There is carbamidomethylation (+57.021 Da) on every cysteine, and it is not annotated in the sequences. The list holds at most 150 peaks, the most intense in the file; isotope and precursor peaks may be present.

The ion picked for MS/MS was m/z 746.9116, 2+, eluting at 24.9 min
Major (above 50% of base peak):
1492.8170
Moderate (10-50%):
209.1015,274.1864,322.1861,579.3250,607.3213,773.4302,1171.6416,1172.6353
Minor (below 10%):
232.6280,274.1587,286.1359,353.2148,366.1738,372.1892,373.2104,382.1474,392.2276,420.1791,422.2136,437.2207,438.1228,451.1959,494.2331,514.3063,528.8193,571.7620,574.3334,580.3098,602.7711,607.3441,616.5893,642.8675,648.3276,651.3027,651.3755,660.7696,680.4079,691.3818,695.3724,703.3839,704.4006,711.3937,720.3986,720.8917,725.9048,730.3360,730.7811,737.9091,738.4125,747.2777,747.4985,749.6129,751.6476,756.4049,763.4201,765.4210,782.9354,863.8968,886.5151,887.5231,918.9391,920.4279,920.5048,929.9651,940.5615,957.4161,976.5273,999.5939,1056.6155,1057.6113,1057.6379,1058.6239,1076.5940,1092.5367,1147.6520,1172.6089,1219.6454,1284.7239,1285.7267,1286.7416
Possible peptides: {"AHIDGLIAQGKDVR": "confident, 99%"}
Modifications: none | Chemical formula: C64H109N21O20 | Monoisotopic mass: 1491.8158 Da | Error: -4.8 ppm | Share of listed intensity explained: 68% | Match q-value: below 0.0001 | Protein: ATP synthase gamma chain (atpG, B8H5I1) | Taxon: Caulobacter vibrioides | Precursor neutral mass: 1491.809 Da
What each peak is: 274.19: y2 | 574.33: y5 | 773.43: y7 | 886.52: y8 | 999.59: y9 | 1056.62: y10 | 528.82: y10^2+ | 1171.64: y11 | 1284.72: y12 | 642.87: y12^2+ | 711.39: y13^2+ | 209.10: b2 | 322.19: b3 | 437.22: b4 | 494.23: b5 | 607.32: b6 | 720.40: b7 | 976.53: b10 | 1219.65: b12 | 372.19: y3-17 | 756.40: y7-17 | 579.33: a6 | 737.91: prec-18^2+ | 738.41: prec-17^2+ | 1492.82: prec | 366.17: internal-HID | 887.52: y8 isotope | 1172.64: y11 isotope | 1285.73: y12 isotope

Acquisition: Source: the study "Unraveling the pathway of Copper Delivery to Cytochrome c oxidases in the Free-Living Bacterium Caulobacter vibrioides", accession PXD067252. The sample material stems from Caulobacter vibrioides NA1000. Sample details: strain: NA1000; material: whole cells. Proteins were digested with trypsin. What were the spectra measured on? timsTOF Pro.